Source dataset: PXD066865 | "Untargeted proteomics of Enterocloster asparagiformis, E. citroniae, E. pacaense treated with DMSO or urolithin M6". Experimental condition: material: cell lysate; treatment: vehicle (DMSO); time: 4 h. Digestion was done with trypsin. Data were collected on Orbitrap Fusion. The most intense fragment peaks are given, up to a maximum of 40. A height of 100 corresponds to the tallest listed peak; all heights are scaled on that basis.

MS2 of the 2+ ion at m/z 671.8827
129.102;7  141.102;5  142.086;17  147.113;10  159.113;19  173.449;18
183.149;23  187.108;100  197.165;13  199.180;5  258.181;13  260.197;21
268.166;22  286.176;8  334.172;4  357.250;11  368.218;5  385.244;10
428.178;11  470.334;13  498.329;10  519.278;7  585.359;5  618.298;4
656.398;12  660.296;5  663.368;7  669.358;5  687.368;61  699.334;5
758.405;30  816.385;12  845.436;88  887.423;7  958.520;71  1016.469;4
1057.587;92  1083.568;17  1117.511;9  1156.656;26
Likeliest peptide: K[Carboxymethyl]VVISAPAGSDLK - 75%
Measured neutral mass: 1341.751 Da
Assigned peaks:
129.102;7 [y1-H2O]  141.102;5 [none]  142.086;17 [none]  147.113;10 [y1]  159.113;19 [a1]  173.449;18 [none]
183.149;23 [none]  187.108;100 [none]  197.165;13 [none]  199.180;5 [none]  258.181;13 [a2]  260.197;21 [y2]
268.166;22 [b2-H2O]  286.176;8 [b2]  334.172;4 [none]  357.250;11 [a3]  368.218;5 [b3-NH3]  385.244;10 [b3]
428.178;11 [internal PAGSD]  470.334;13 [a4]  498.329;10 [b4]  519.278;7 [y5]  585.359;5 [b5]  618.298;4 [none]
656.398;12 [b6]  660.296;5 [none]  663.368;7 [precursor-NH3(2+)]  669.358;5 [y7-H2O]  687.368;61 [y7]  699.334;5 [none]
758.405;30 [y8]  816.385;12 [none]  845.436;88 [y9]  887.423;7 [none]  958.520;71 [y10]  1016.469;4 [none]
1057.587;92 [y11]  1083.568;17 [b11]  1117.511;9 [none]  1156.656;26 [y12]